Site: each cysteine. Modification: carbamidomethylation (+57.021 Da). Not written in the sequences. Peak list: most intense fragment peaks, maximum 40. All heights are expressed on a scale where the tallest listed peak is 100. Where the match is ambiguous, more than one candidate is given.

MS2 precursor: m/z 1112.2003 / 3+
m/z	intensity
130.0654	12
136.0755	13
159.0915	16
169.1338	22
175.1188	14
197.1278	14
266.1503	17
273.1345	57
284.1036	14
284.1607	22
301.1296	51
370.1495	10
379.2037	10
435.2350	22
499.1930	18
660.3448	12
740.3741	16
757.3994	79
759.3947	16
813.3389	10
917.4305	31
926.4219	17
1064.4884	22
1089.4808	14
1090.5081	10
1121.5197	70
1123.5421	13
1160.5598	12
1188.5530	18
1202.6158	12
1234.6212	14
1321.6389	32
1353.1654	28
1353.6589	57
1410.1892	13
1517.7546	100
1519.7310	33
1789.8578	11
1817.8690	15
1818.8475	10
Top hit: NWSELPDEERGEIYVPVSLGFCPPQPYR [0.90]
Modifications: only the fixed ones; Molecular formula: C151H220N38O46S; Calculated monoisotopic mass: 3333.5765 Da; Intensity explained: 77%; Cleavages seen: 11 of 27; Measured neutral mass: 3333.579 Da
Fragment assignments:
immonium Y 136.0755
immonium W 159.0915
internal VP-CO 169.1338
y1+ 175.1188
internal VP 197.1278
internal PVS-H2O 266.1503
a2+ 273.1345
b2-NH3+ 284.1036
internal PVS 284.1607
b2+ 301.1296
b3-H2O+ 370.1495
y6++ 379.2037
y3+ 435.2350
b4-H2O+ 499.1930
y5+ 660.3448
y6-NH3+ 740.3741
y6+ 757.3994
y7+ 917.4305
y8+ 1064.4884
y9+ 1121.5197
y11+ 1321.6389
y23++ 1353.1654
y23++ M+1 1353.6589
y13+ 1517.7546

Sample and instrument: Experimental condition: run type: standard. Ions fragmented via HCD. These are synthetic peptides, not a digest.